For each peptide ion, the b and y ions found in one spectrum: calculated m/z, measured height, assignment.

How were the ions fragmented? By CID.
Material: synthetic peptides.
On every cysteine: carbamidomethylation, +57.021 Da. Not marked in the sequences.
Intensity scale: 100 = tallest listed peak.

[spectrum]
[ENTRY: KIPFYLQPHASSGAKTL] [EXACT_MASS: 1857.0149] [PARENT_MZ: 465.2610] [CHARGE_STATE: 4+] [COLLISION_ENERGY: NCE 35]
m/z,Intensität %,Zuordnung
132.102,2,y1
170.123,1,b3²⁺
181.126,1,y3²⁺
233.150,3,y2
242.186,10,b2
245.155,5,y5²⁺
323.510,4,y10³⁺
325.189,5,b5²⁺
332.187,2,y7²⁺
339.239,6,b3
361.245,2,y3
366.196,6,y11³⁺
367.706,6,y8²⁺
375.547,4,b9³⁺
381.731,32,b6²⁺
399.226,11,b10³⁺
403.891,18,y12³⁺
428.236,14,b11³⁺
432.282,10,y4
436.235,3,y9²⁺
445.760,31,b7²⁺
457.247,28,b12³⁺
476.254,2,b13³⁺
484.762,100,y10²⁺
486.307,24,b4
489.303,3,y5
494.287,1,b8²⁺
507.268,1,y14³⁺
539.619,17,y15³⁺
542.631,1,b15³⁺
548.791,52,y11²⁺
562.816,3,b9²⁺
576.314,19,b16³⁺
576.335,19,y6
577.314,12,y16³⁺
598.335,4,b10²⁺
605.333,34,y12²⁺
641.851,8,b11²⁺
649.371,24,b5
663.367,2,y7
685.367,5,b12²⁺
686.865,4,y13²⁺
734.404,2,y8
749.396,1,b14²⁺
760.399,1,y14²⁺
762.455,3,b6
813.444,5,b15²⁺
865.467,1,y16²⁺
871.463,1,y9
890.513,1,b7
968.516,1,y10
1096.575,1,y11

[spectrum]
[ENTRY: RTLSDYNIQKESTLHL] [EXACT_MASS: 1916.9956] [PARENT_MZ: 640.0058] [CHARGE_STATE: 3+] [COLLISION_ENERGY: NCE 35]
m/z,Intensität %,Zuordnung
186.124,1,b3²⁺
242.150,2,y4²⁺
258.156,3,b2
269.161,28,y2
287.153,1,b5²⁺
350.187,1,y6²⁺
368.685,3,b6²⁺
371.240,7,b3
382.245,6,y3
414.235,8,y7²⁺
425.706,8,b7²⁺
458.272,9,b4
478.264,6,y8²⁺
482.248,11,b8²⁺
483.293,10,y4
534.806,19,y9²⁺
546.278,8,b9²⁺
570.325,23,y5
573.299,89,b5
591.828,11,y10²⁺
610.325,10,b10²⁺
673.359,76,y11²⁺
674.846,28,b11²⁺
699.367,43,y6
718.362,12,b12²⁺
730.873,3,y12²⁺
736.362,27,b6
768.886,8,b13²⁺
774.389,4,y13²⁺
825.428,100,b14²⁺
827.462,48,y7
850.405,78,b7
881.455,10,y15²⁺
893.958,12,b15²⁺
955.521,22,y8
963.489,59,b8
1068.605,7,y9
1091.548,61,b9
1182.648,1,y10
1219.643,2,b10
1345.711,1,y11
1348.686,1,b11
1435.718,1,b12

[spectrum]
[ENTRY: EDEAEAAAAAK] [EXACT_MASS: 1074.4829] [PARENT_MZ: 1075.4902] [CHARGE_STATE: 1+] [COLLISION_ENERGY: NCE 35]
m/z,Intensität %,Zuordnung
360.224,23,y4
374.119,2,b3
431.261,23,y5
445.157,10,b4
502.298,41,y6
574.199,4,b5
631.341,11,y7
645.236,13,b6
702.378,27,y8
716.273,38,b7
787.310,91,b8
831.421,100,y9
858.348,99,b9
929.385,49,b10
946.448,17,y10

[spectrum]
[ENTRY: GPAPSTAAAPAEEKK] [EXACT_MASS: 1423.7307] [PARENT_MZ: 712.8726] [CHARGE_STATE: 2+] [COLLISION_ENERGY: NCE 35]
m/z,Intensität %,Zuordnung
226.119,1,b3
275.208,3,y2
323.171,1,b4
404.250,2,y3
410.203,2,b5
422.232,1,y8²⁺
457.751,1,y9²⁺
508.275,3,y10²⁺
511.251,2,b6
533.293,1,y4
551.791,2,y11²⁺
582.288,10,b7
600.317,100,y12²⁺
604.330,1,y5
635.836,9,y13²⁺
653.325,4,b8
684.362,2,y14²⁺
701.383,20,y6
724.362,4,b9
772.420,20,y7
821.415,1,b10
843.457,25,y8
892.452,1,b11
914.494,13,y9
1015.542,7,y10
1021.495,3,b12
1102.574,5,y11
1150.537,4,b13
1199.627,13,y12
1270.664,4,y13
1278.632,3,b14

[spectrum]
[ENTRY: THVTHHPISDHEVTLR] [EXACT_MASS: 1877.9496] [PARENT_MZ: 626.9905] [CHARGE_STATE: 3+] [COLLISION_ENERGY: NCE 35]
m/z,Intensität %,Zuordnung
175.119,1,y1
195.129,5,y3²⁺
239.114,20,b2
288.203,1,y2
309.184,1,y5²⁺
338.182,12,b3
357.178,3,b6²⁺
377.714,8,y6²⁺
389.251,3,y3
405.704,1,b7²⁺
435.227,2,y7²⁺
439.230,3,b4
462.246,8,b8²⁺
488.319,12,y4
505.762,4,b9²⁺
535.285,2,y9²⁺
563.275,15,b10²⁺
576.289,8,b5
583.812,67,y10²⁺
617.362,14,y5
631.805,1,b11²⁺
652.341,22,y11²⁺
696.326,10,b12²⁺
713.348,18,b6
720.871,8,y12²⁺
745.860,4,b13²⁺
754.421,17,y6
771.395,51,y13²⁺
796.384,1,b14²⁺
810.401,1,b7
820.929,100,y14²⁺
852.926,5,b15²⁺
869.448,3,y7
889.458,1,y15²⁺
923.485,1,b8
956.480,15,y8
1010.517,6,b9
1069.564,2,y9
1125.544,4,b10
1166.616,21,y10
1303.675,2,y11
1440.734,1,y12

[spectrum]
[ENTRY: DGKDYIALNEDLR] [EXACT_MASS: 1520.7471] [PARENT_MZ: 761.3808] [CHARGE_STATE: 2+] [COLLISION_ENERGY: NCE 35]
m/z,Intensität %,Zuordnung
288.203,40,y2
346.666,1,b6²⁺
380.203,1,y6²⁺
382.185,1,b7²⁺
415.722,1,y7²⁺
438.727,1,b8²⁺
472.264,1,y8²⁺
495.748,1,b9²⁺
532.273,6,y4
553.796,1,y9²⁺
560.269,1,b10²⁺
617.783,1,b11²⁺
646.315,34,y5
674.325,6,b12²⁺
692.325,35,b6
703.867,30,y12²⁺
759.400,1,y6
763.362,7,b7
830.437,100,y7
876.446,17,b8
943.521,53,y8
990.489,3,b9
1106.584,37,y9
1119.532,9,b10
1221.611,39,y10
1234.559,47,b11
1347.643,3,b12
1349.706,1,y11